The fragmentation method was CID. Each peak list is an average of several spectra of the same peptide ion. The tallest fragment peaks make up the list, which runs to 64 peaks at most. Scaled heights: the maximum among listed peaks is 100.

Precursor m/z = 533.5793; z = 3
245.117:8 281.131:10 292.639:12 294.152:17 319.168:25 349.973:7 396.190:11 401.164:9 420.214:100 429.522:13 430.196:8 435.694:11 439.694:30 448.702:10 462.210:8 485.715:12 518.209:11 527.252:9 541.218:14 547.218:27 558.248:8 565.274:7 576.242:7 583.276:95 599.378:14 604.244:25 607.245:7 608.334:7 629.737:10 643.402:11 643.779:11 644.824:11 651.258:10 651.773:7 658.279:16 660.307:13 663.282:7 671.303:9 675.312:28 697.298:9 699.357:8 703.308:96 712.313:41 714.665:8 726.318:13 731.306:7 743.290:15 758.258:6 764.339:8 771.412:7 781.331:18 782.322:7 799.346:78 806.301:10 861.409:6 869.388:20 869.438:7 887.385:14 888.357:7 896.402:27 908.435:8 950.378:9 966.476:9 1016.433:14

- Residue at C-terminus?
  Arginine, written R.

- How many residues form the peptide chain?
  14 residues long.

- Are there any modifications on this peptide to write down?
  No reportable modification.

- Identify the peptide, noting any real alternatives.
  FFDHGVPSEYTGSR 99%

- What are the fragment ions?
  * 245.117 = y2-NH3
* 294.152 = HGV internal
* 319.168 = y3
* 420.214 = y4
* 439.694 = y8-H2O++
* 448.702 = y8++
* 547.218 = b4
* 576.242 = a5
* 583.276 = y5
* 604.244 = b5
* 643.779 = y12-H2O++
* 675.312 = a6
* 703.308 = b6
* 712.313 = y6
* 726.318 = y13++
* 781.331 = y7-H2O
* 782.322 = y7-NH3
* 799.346 = y7
* 869.388 = b8-H2O
* 887.385 = b8
* 896.402 = y8
* 1016.433 = b9

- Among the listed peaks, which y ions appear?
  y3, y4, y5, y6, y7, y8 and y13.

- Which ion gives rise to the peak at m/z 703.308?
  m/z 703.308, ion b6, the first 6 residues (FFDHGV), charge 1+.

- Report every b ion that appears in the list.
  b4, b5, b6, b8 and b9.

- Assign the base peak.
  For m/z 420.214, the assignment is y4: the last 4 residues (TGSR), charge 1+.